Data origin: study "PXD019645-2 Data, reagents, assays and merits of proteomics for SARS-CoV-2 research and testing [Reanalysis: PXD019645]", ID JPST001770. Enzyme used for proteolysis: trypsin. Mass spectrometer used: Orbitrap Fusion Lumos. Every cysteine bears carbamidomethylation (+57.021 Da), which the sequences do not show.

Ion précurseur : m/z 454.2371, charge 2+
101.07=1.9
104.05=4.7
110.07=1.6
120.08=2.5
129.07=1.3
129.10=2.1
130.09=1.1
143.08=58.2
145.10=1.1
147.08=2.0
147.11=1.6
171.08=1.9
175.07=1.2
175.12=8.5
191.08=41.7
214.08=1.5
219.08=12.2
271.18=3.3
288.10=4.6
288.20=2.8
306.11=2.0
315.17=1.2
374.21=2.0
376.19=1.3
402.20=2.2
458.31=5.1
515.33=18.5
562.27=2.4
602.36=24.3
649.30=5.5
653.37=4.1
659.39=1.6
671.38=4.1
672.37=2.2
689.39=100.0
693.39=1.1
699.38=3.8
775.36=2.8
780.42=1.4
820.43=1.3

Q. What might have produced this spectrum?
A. SMSSGGILR - 0.99

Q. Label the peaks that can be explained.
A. 104.05 imm. M | 147.08 internal SS-CO | 175.07 internal SS | 175.12 y1 | 191.08 a2 | 219.08 b2 | 271.18 y2-NH3 | 288.20 y2 | 306.11 b3 | 315.17 internal SGGI | 458.31 y4 | 515.33 y5 | 602.36 y6 | 671.38 y7-H2O | 672.37 y7-NH3 | 689.39 y7 | 820.43 y8

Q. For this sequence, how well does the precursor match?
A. Using the theoretical m/z of 454.2369, one obtains an error of +0.4 ppm.

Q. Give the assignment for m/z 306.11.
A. The annotation at m/z 306.11 is b3, which stands for the first 3 residues (SMS), charge 1+.

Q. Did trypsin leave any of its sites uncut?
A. Missed sites: 0.